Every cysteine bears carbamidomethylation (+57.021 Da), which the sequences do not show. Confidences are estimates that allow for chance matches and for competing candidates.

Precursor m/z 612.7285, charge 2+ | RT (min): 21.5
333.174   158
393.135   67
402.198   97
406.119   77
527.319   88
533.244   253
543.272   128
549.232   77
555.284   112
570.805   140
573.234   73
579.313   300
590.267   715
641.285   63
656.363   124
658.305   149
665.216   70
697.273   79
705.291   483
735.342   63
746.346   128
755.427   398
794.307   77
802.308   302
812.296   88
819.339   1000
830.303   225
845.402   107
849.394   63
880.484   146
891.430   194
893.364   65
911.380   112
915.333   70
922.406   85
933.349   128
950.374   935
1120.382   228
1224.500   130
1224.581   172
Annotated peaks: 406.119 -> b3, 533.244 -> y4, 573.234 -> y5-NH3, 590.267 -> y5, 705.291 -> y6, 802.308 -> y7-NH3, 819.339 -> y7, 933.349 -> y8-NH3, 950.374 -> y8
Proposed sequence: NCMNDGWDGR - 0.99
Modifications: only the fixed ones; Elemental formula: C47H69N17O18S2; Mass error: -1.9 ppm; Share of listed intensity explained: 50%; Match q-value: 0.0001; Residues whose order the peaks leave open: N1-C2, W7-R10

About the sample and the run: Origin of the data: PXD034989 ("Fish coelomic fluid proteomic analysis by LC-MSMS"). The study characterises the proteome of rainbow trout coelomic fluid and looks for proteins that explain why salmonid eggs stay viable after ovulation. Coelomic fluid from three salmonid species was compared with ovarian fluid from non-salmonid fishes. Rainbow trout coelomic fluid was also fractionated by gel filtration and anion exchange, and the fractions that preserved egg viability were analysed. The digestion used trypsin. Instrument: timsTOF Pro.